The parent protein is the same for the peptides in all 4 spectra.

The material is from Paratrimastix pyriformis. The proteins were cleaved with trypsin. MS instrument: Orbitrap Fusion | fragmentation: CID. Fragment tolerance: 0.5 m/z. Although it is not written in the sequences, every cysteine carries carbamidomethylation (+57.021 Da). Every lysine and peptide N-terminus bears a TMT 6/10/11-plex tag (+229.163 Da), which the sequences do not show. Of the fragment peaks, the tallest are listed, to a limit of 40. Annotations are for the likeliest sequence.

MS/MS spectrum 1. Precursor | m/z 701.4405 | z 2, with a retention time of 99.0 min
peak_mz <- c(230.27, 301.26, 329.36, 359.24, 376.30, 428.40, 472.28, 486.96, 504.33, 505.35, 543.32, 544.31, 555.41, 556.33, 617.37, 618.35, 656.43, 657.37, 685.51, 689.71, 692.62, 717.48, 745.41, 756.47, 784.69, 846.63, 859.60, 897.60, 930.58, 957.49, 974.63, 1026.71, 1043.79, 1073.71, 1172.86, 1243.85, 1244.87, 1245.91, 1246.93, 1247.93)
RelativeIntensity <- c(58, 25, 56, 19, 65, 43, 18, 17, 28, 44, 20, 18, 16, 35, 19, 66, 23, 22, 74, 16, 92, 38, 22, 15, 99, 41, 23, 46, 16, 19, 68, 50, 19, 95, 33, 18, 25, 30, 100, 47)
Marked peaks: 376.30 [y1+] | 505.35 [y2+] | 618.35 [y3+] | 717.48 [y4+] | 846.63 [y5+] | 974.63 [y6+] | 1073.71 [y7+] | 329.36 [b1+] | 428.40 [b2+] | 556.33 [b3+] | 685.51 [b4+] | 897.60 [b6+] | 1026.71 [b7+] | 301.26 [a1+] | 359.24 [y4++ or y1-NH3+] | 692.62 [precursor-H2O++]
Likeliest peptide: VVQEVLEK
Match confidence: 0.99
Other possibilities: none close

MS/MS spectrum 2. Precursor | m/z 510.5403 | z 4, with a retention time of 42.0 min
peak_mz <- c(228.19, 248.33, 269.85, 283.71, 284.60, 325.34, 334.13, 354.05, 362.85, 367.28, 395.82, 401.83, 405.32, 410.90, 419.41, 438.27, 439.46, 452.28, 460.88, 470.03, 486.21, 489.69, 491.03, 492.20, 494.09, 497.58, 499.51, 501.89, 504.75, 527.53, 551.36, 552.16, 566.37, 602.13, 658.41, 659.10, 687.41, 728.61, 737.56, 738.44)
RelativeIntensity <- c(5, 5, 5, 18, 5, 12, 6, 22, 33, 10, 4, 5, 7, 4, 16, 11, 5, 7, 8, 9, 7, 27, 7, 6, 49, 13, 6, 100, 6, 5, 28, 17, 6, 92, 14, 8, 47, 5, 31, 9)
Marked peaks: 494.09 [y7++] | 551.36 [y8++] | 602.13 [y9++] | 658.41 [y10++] | 737.56 [y12++] | 367.28 [b1+] | 438.27 [b2+] | 566.37 [b3+] | 283.71 [b3++] | 362.85 [b5++] | 419.41 [b6++] | 470.03 [b7++] | 527.53 [b8++]
Likeliest peptide: HAQTGLTDGTAQKPR
Match confidence: 0.99
Other possibilities: none close

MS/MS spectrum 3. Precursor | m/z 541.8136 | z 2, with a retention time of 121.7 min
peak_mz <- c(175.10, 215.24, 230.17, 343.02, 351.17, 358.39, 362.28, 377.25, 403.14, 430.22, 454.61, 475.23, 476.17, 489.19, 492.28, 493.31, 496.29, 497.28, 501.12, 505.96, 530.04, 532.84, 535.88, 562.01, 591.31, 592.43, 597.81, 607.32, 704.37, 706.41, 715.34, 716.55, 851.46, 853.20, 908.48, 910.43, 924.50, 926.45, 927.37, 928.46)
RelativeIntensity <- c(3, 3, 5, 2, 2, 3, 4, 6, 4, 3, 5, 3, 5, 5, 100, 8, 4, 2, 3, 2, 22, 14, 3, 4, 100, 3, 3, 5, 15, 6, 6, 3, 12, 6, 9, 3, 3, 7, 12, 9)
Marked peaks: 175.10 [y1+] | 492.28 [y4+] | 607.32 [y5+] | 706.41 [y6+] | 377.25 [b1+] | 476.17 [b2+] | 591.31 [b3+] | 704.37 [b4+] | 851.46 [b5+] | 908.48 [b6+] | 475.23 [y4-NH3+] | 532.84 [precursor-H2O++] | 493.31 [y4+ 13C] | 592.43 [b3+ 13C]
Likeliest peptide: FVDLFGR
Match confidence: 0.99
Other possibilities: none close

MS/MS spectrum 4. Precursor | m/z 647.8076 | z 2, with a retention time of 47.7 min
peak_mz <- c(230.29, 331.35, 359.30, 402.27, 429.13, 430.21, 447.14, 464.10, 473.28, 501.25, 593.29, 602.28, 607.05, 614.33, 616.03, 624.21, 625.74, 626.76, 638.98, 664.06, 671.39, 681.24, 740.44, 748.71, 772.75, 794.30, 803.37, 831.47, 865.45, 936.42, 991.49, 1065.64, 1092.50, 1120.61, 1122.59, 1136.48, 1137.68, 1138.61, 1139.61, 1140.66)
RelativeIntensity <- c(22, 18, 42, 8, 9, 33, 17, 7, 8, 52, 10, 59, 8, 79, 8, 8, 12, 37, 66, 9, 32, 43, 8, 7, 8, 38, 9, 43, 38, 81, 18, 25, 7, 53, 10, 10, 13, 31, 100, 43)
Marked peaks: 464.10 [y3+] | 624.21 [y4+] | 681.24 [y5+] | 794.30 [y6+] | 865.45 [y7+] | 936.42 [y8+] | 359.30 [b1+] | 430.21 [b2+] | 501.25 [b3+] | 614.33 [b4+] | 671.39 [b5+] | 831.47 [b6+] | 991.49 [b7+] | 1120.61 [b8+] | 447.14 [y3-NH3+] | 331.35 [a1+] | 402.27 [a2+] | 473.28 [a3+] | 1092.50 [a8+] | 638.98 [precursor-H2O++]
Likeliest peptide: EAALGCCER
Match confidence: 0.99
Other possibilities: none close

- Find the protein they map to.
  AAA ATPase midasin (PAPYR_4090, A0ABQ8UKG5).